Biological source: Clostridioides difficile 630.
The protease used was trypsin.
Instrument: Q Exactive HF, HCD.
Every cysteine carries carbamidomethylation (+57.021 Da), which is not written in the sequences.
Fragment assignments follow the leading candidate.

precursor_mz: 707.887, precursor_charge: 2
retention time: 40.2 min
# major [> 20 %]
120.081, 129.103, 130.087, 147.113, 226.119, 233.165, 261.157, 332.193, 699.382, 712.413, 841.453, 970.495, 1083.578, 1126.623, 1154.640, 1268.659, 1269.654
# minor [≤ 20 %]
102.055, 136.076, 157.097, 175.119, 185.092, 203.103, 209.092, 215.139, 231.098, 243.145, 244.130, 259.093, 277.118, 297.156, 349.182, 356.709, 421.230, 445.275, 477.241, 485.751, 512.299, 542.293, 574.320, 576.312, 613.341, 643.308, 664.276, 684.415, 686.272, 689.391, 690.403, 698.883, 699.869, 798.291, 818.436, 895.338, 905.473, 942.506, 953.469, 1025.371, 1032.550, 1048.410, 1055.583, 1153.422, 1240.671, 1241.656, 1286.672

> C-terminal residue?
That is lysine (K).

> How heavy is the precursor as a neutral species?
Taking the proton mass 1.00728 off the m/z and then multiplying by 2 gives 1413.759 Da.

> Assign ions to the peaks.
[(147.113, "y1+ +K"), (261.157, "y2+ +N"), (332.193, "y3+ +A"), (445.275, "y4+ +L"), (574.320, "y5+ +E"), (512.299, "b5+"), (613.341, "b6+ +T"), (712.413, "b7+ +V"), (356.709, "b7++"), (841.453, "b8+ +E"), (421.230, "b8++"), (970.495, "b9+ +E"), (485.751, "b9++"), (1083.578, "b10+ +L"), (542.293, "b10++"), (1268.659, "b12+ +AN"), (129.103, "y1-H2O+"), (130.087, "y1-NH3+"), (243.145, "y2-H2O+"), (244.130, "y2-NH3+"), (953.469, "b9-NH3+"), (477.241, "b9-NH3++"), (684.415, "a7+"), (942.506, "a9+"), (1055.583, "a10+"), (1240.671, "a12+"), (698.883, "precursor-H2O++"), (259.093, "int(EE)"), (102.055, "immonium E"), (1269.654, "b12+ isotope")]

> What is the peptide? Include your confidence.
RAGINTVEELANK, 99%
Apparently also in the isolation window: TEELNKEVASNSELVQSSR (3+, m/z 707.36): y1+ 175.119, b2+ 231.098, y3+ 349.182, y5+ 576.312, y6+ 689.391, y7+ 818.436, y8+ 905.473